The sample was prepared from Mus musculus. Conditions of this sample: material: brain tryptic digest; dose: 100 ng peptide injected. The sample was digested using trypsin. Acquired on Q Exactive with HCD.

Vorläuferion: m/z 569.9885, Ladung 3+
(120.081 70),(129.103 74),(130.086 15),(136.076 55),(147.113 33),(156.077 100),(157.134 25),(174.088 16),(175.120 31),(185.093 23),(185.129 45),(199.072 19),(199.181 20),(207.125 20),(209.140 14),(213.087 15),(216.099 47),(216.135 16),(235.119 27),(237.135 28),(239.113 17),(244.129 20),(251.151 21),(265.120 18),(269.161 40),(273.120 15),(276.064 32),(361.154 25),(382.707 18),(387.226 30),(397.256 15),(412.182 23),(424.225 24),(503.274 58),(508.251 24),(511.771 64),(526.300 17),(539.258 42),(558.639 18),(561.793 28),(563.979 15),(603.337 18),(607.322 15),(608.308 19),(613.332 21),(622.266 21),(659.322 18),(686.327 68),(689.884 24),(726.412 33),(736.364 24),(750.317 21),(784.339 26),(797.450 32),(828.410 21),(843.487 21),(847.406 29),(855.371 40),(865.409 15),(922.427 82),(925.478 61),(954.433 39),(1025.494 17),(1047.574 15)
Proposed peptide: NSKPVHTTILNPHIH
Est. probability: 0.99
Other possibilities: none
Theoretical neutral mass: 1706.9216 Da
Error: +12.9 ppm
Matched intensity: 21%
Protein match: Calcium/calmodulin-dependent protein kinase type II subunit alpha (Camk2a, P11798)
Residues: 406-420
Species: Mus musculus
Precursor neutral mass: 1706.944 Da
Cleavage: one end was not made by the enzyme
Residues whose order the peaks leave open: S2-K3, P4-V5, H6-T7, I9-N11, P12-H13
Assigned peaks: 156.077 y1; 174.088 a2; 251.151 y2-H2O; 269.161 y2; 382.707 b7++; 424.225 b8-H2O++; 503.274 y4; 526.300 b5; 563.979 prec-H2O+++; 603.337 b11++; 689.884 y12++; 797.450 y14++; 843.487 y7